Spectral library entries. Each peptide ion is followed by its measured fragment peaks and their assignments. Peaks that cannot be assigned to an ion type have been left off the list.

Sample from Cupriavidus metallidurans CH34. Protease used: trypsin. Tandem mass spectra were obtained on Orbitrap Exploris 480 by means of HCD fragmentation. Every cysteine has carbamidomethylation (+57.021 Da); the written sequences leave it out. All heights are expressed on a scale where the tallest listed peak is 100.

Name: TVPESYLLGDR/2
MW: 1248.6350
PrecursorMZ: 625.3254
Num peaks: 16
136.0760 17 immonium Y
173.1281 100 a2
175.1184 41 y1
199.1077 46 PE-CO internal
201.1232 23 b2
227.1018 42 PE internal
314.1340 19 PES internal
347.1664 12 y3
460.2517 18 y4
516.2585 11 y9-H2O²⁺
525.2684 34 y9²⁺
573.3404 20 y5
736.3993 20 y6
823.4299 85 y7
952.4677 49 y8
1049.5216 84 y9
ID confidence: 99%

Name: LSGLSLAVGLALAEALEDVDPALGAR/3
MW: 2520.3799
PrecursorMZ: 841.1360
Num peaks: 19
175.1191 22 y1
185.1277 10 LA internal
201.0872 13 AE internal
201.1237 9 b2
228.1348 9 AVG internal
240.1324 10 b3-H2O
258.1436 9 b3
303.1785 15 y3
440.2478 12 b5-H2O
584.3510 100 y6
699.3787 22 y7
798.4500 16 y8
913.4756 30 y9
982.5955 11 b11
1042.5088 32 y10
1095.6666 7 b12
1155.6051 18 y11
1226.6375 8 y12
1355.6989 7 y13
ID confidence: 99%

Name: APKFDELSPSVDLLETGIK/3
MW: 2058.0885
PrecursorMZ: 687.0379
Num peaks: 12
169.0975 25 b2
201.1229 35 y4-NH3²⁺
399.1889 46 PSVD internal
418.2683 24 y4
547.3104 29 y5
660.3884 40 y6
773.4709 31 y7
801.4112 40 b7
888.4903 100 y8
987.5686 31 y9
1074.5929 46 y10
1171.6687 29 y11
ID confidence: 99%

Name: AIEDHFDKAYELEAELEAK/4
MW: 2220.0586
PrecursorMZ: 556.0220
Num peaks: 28
157.1335 100 a2
173.0916 8 EA-CO internal
185.1285 27 b2
200.1385 7 y2-H2O
201.0869 16 EA internal
215.1385 16 IE-CO internal
218.1497 42 y2
225.1220 8 IE-H2O internal
243.1335 22 IE internal
265.1182 6 YE-CO internal
293.1125 8 YE internal
314.1711 11 b3
329.1824 18 y3-H2O
330.1304 8 EAE internal
347.1930 13 y3
372.1777 6 ELE internal
382.1372 7 EDH internal
443.2117 8 ELEA internal
460.2769 27 y4
514.2512 5 b9²⁺
571.3067 7 y5-H2O
589.3204 17 y5
660.3585 30 y6
771.3898 7 y7-H2O
789.3986 17 y7
828.3492 8 b7
902.4823 8 y8
956.4470 6 b8
ID confidence: 99%